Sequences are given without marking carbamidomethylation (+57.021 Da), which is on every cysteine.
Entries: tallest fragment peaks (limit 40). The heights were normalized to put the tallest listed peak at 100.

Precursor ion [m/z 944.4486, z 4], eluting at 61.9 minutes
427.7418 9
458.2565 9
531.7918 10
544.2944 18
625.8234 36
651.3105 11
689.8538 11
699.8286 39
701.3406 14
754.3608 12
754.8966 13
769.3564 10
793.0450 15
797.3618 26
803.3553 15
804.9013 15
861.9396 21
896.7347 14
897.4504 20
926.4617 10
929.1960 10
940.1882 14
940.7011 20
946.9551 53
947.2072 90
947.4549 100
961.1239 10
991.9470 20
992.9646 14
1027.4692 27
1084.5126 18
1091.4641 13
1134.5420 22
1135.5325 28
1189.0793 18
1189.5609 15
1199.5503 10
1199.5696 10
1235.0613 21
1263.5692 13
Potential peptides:
1. YQKPIIQSEYGAETIAGFHQDPPLM[+15.9949]FTEEYQK (90%)
PTMs: oxidation on M25
Chemical formula: C172H252N40O54S
Intensity explained: 37%
Bonds covered: 11 of 31
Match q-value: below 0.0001
Protein match: Beta-glucuronidase (GUSB, P08236)
Species: Homo sapiens
Neutral mass: 3773.765 Da
Residues the ladder does not order: Y1-E9, G11-A12, G17-D21, P23-L24, M25-F26, T27-K32
Peak identities: y11^2 at 699.8286, b10^2 at 625.8234, y17^2 at 1027.4692, y6 at 797.3618, y19^2 at 1134.5420, y16^2 at 991.9470, b21^2 at 1189.0793, b9^2 at 544.2944, b14^2 at 804.9013, b21^3 at 793.0450, parent-NH3^4 at 940.1882, y23^3 at 896.7347, y8 at 1091.4641, b13^2 at 754.3608, y10^2 at 651.3105, b12^2 at 689.8538, b7-NH3^2 at 427.7418

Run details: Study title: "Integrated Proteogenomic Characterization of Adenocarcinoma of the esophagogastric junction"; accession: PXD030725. Species sampled: Homo sapiens. Recorded for this sample: material: esophagogastric junction tissue. Peptides were produced with trypsin as the protease. Measured on autoflex.